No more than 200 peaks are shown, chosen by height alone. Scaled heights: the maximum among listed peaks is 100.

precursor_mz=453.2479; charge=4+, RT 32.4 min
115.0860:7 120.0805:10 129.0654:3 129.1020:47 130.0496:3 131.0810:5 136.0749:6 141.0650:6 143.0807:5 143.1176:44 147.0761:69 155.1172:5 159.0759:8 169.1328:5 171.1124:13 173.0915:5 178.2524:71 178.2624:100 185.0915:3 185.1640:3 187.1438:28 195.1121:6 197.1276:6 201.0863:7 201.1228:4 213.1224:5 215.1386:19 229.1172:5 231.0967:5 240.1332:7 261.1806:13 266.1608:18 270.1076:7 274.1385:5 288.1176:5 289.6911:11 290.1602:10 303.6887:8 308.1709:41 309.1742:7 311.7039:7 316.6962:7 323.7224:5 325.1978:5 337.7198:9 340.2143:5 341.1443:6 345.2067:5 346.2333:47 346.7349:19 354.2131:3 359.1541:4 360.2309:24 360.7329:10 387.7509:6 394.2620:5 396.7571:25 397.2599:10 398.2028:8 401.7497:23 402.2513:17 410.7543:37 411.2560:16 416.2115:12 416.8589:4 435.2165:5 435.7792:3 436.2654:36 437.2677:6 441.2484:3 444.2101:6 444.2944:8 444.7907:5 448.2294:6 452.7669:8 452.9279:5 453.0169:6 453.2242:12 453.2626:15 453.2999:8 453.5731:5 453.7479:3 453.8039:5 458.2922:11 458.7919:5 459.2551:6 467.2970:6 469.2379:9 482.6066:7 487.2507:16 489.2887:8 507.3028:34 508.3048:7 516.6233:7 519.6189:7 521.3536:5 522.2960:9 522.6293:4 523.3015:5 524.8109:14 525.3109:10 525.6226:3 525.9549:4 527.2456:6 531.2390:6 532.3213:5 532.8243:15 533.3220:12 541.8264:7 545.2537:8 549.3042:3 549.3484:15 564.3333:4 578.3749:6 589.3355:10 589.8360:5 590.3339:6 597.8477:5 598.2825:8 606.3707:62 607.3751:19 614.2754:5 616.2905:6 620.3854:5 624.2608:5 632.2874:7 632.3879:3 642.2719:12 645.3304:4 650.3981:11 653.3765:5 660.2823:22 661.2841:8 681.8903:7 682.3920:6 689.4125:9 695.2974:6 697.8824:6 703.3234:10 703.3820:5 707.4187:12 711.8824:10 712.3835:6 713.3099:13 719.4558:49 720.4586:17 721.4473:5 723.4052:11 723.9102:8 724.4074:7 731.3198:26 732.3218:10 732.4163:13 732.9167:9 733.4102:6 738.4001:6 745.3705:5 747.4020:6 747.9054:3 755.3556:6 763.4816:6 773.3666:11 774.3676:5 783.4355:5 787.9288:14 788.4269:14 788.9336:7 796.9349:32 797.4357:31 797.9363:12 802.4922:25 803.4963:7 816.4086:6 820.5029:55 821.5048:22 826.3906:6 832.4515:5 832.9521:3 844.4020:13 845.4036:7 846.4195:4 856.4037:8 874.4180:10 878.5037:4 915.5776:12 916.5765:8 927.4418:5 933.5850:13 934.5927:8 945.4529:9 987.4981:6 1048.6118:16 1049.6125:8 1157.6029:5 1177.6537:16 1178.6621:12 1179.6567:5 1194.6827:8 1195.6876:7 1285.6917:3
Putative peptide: AVHKAVLTIDEKGTEAAG (prob. 0.99)
Modifications: none
Molecular formula: C78H132N22O27
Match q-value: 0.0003
Source protein: Alpha-1-antitrypsin (SERPINA1, P01009)
Species: Homo sapiens
Observed mass: 1808.962 Da
Marked peaks:
- internal-AA-CO, 115.0860
- y2-H2O, 129.0654
- internal-GT-CO, 131.0810
- internal-GT-H2O, 141.0650
- internal-AA, 143.0807
- a2, 143.1176
- y2, 147.0761
- internal-GT, 159.0759
- b2, 171.1124
- internal-EA-CO, 173.0915
- internal-LT-CO, 187.1438
- internal-LT-H2O, 197.1276
- internal-EA, 201.0863
- internal-ID-CO, 201.1228
- internal-LT, 215.1386
- internal-ID, 229.1172
- internal-TE, 231.0967
- internal-HK, 266.1608
- internal-GTE-H2O, 270.1076
- internal-GTE, 288.1176
- b3-H2O, 290.1602
- b6(2+), 303.6887
- b3, 308.1709
- b3+i, 309.1742
- internal-GTEA, 359.1541
- b7(2+), 360.2309
- b7(2+)+i, 360.7329
- b8-H2O(2+), 401.7497
- b8-H2O(2+)+i, 402.2513
- b8(2+), 410.7543
- b8(2+)+i, 411.2560
- internal-EKGT, 416.2115
- b4, 436.2654
- b4+i, 437.2677
- b9-H2O(2+), 458.2922
- b9-H2O(2+)+i, 458.7919
- b9(2+), 467.2970
- b5-H2O, 489.2887
- b5, 507.3028
- b5+i, 508.3048
- b10(2+), 524.8109
- b10(2+)+i, 525.3109
- a6, 578.3749
- b11(2+), 589.3355
- b11(2+)+i, 589.8360
- b11(2+)+2i, 590.3339
- b6, 606.3707
- b6+i, 607.3751
- y7-NH3, 616.2905
- b12(2+), 653.3765
- b13(2+), 681.8903
- b13(2+)+i, 682.3920
- b7, 719.4558
- b7+i, 720.4586
- b14-H2O(2+), 723.4052
- b14-H2O(2+)+i, 723.9102
- b14-H2O(2+)+2i, 724.4074
- b14(2+), 732.4163
- b14(2+)+i, 732.9167
- b15-H2O(2+), 787.9288
- b15-H2O(2+)+i, 788.4269
- b15-H2O(2+)+2i, 788.9336
- b15(2+), 796.9349
- b15(2+)+i, 797.4357
- b15(2+)+2i, 797.9363
- b8-H2O, 802.4922
- b8-H2O+i, 803.4963
- b8, 820.5029
- b8+i, 821.5048
- b16(2+), 832.4515
- b16(2+)+i, 832.9521
- b9-H2O, 915.5776
- b9-H2O+i, 916.5765
- b9, 933.5850
- b9+i, 934.5927
- b10, 1048.6118
- b10+i, 1049.6125
- b11, 1177.6537
- b11+i, 1178.6621
- b11+2i, 1179.6567

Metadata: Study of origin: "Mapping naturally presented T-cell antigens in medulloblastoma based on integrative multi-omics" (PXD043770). The sample analysed here came from Homo sapiens. Experimental condition: material: brain tumor tissue; clinical group: medulloblastoma; extract: HLA class II immunoprecipitation (Tü39 and L243). The peptides were not produced by a protease digestion step. Spectra were recorded on Orbitrap Fusion Lumos using HCD fragmentation.